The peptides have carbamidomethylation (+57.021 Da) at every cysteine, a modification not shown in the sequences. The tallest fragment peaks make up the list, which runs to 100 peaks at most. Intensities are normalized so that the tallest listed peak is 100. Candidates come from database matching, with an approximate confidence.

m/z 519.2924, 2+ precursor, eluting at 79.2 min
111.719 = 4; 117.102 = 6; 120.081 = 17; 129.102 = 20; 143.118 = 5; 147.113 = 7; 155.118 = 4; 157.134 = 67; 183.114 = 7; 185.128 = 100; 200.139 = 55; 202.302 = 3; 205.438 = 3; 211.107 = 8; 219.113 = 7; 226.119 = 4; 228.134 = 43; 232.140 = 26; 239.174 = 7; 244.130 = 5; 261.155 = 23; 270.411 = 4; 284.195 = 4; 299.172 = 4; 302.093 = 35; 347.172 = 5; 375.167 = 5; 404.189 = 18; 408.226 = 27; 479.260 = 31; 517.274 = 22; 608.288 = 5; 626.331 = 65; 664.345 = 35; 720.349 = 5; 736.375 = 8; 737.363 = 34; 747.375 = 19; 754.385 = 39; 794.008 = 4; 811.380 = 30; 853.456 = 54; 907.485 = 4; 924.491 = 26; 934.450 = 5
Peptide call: LAVQFAFNK, high, 99%
Chemical formula: C50H76N12O12
Monoisotopic mass: 1036.5706 Da
Precursor mass error: -0.3 ppm
Share of listed intensity explained: 69%
Precursor neutral mass: 1036.570 Da
Peak labels: 185.128 b(2), 157.134 a(2), 626.331 y(5), 200.139 int VQ-CO, 853.456 y(7), 228.134 int VQ, 754.385 y(6), 737.363 y(6)-NH3, 479.260 y(4), 408.226 y(3), 924.491 y(8), 261.155 y(2), 129.102 y(1)-H2O, 120.081 immonium F, 147.113 y(1), 219.113 int FA, 347.172 int QFA, 244.130 y(2)-NH3, 299.172 int AVQ, 284.195 b(3)

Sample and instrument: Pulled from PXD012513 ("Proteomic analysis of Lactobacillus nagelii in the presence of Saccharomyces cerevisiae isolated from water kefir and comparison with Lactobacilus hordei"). Conditions of this sample: organism: Liquorilactobacillus hordei; strain: TMW 1.1822; material: whole culture cells; treatment: none (single culture); time: 10 hour; medium: water kefir medium. Protease used: trypsin. Acquisition details: instrument Q Exactive HF, fragmentation HCD.